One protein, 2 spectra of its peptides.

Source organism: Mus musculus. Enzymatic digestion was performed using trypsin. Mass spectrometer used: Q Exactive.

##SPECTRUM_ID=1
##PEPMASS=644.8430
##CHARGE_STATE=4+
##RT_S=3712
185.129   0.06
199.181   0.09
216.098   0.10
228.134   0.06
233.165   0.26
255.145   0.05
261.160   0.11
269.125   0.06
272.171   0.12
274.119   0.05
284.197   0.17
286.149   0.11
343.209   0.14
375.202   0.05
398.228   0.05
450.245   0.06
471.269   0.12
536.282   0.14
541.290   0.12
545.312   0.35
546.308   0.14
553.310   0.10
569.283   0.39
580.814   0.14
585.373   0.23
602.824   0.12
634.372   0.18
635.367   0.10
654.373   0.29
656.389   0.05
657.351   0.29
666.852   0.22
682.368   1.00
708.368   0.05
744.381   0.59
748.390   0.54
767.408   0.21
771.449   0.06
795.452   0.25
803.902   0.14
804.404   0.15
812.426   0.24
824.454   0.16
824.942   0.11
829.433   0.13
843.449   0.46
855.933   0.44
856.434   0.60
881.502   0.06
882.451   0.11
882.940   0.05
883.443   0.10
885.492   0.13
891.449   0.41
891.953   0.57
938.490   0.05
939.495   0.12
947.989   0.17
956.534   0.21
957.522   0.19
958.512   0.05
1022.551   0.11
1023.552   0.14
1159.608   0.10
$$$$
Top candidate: REPWLLASQYQDAIRDALFQR
Confidence in the match: secure
Peaks accounted for:
mz,ion
185.129,int. LA
216.098,int. SQ
233.165,int. LF-28
261.160,int. LF
269.125,b2-17
286.149,b2
375.202,y6(2+)
398.228,b6(2+)
450.245,y3
541.290,b9(2+)
545.312,y9(2+)
546.308,y4-17
569.283,b4
602.824,y10(2+)
634.372,y5
654.373,a5
666.852,y11(2+)
682.368,b5
744.381,b12(2+)
748.390,y12(2+)
795.452,b6
803.902,y13-17(2+)
804.404,y13-17(2+) 13C
812.426,y13(2+)
855.933,y14(2+)
856.434,y14(2+) 13C
882.451,y15-18(2+)
882.940,y15-17(2+)
883.443,y15-17(2+) 13C
891.449,y15(2+)
891.953,y15(2+) 13C
939.495,y16-17(2+)
947.989,y16(2+)
Another precursor seems to contribute: GLLINFIHHNWPSLLR (3+, m/z 644.04): b3 284.197, y5 585.373, y6 771.449, y7 885.492, y8 1022.551, y9 1159.608

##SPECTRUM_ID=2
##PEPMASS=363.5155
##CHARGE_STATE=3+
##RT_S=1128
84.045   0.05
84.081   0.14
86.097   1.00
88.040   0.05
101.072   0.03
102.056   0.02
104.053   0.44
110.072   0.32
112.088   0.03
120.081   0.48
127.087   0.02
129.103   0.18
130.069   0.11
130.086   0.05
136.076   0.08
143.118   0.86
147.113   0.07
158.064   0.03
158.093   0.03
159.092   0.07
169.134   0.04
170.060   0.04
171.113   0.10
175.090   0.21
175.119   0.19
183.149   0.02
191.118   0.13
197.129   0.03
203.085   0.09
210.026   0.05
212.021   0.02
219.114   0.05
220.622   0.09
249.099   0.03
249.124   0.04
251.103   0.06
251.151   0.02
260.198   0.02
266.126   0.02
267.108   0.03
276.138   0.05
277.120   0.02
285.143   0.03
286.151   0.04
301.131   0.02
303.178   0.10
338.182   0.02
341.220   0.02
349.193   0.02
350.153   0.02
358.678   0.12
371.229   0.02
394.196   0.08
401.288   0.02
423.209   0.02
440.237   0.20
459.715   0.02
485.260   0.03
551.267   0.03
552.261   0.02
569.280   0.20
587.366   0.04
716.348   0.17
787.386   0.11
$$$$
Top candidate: GLMAFEHQR
Confidence in the match: secure
Peaks accounted for:
mz,ion
84.045,imm E-18
86.097,imm L/I
101.072,imm Q
102.056,imm E
104.053,imm M
110.072,imm H
112.088,imm R-17
120.081,imm F
143.118,a2
158.093,y1-17
171.113,b2
175.090,int. MA-28
175.119,y1
191.118,int. AF-28
203.085,int. MA
219.114,int. AF
220.622,y3(2+)
249.099,int. EH-18
249.124,int. FE-28
266.126,int. HQ
267.108,int. EH
276.138,y4-18(2+)
277.120,int. FE
285.143,y4(2+)
286.151,y2-17
303.178,y2
350.153,int. MAF
358.678,y5(2+)
394.196,y6(2+)
423.209,y3-17
440.237,y3
459.715,y7(2+)
551.267,y4-18
569.280,y4
716.348,y5
787.386,y6

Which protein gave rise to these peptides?
Neutral alpha-glucosidase AB (Ganab, Q8BHN3).

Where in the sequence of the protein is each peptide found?
GLMAFEHQR (174-182), REPWLLASQYQDAIRDALFQR (684-704).

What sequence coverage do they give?
They cover 30 of 944 residues (3%).